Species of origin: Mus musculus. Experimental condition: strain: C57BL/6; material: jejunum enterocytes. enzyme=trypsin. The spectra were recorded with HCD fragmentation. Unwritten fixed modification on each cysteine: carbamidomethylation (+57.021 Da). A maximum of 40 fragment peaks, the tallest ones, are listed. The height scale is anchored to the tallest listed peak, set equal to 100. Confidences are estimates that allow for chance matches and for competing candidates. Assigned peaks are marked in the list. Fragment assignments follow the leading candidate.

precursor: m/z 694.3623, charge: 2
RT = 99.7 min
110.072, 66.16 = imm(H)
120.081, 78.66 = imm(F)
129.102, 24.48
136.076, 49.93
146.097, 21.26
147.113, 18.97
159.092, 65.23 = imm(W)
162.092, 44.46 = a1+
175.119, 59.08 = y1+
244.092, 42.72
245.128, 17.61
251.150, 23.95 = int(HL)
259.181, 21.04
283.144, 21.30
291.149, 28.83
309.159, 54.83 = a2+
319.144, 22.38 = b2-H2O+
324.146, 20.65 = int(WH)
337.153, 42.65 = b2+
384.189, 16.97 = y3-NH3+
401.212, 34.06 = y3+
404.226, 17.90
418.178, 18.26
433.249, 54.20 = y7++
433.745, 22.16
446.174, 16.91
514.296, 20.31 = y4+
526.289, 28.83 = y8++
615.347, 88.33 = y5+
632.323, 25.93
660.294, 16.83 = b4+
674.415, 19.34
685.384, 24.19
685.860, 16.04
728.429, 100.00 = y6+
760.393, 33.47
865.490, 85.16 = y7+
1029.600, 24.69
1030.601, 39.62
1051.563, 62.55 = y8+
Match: (ac)-FFWHLTLPER - leaning
Precursor neutral mass: 1386.710 Da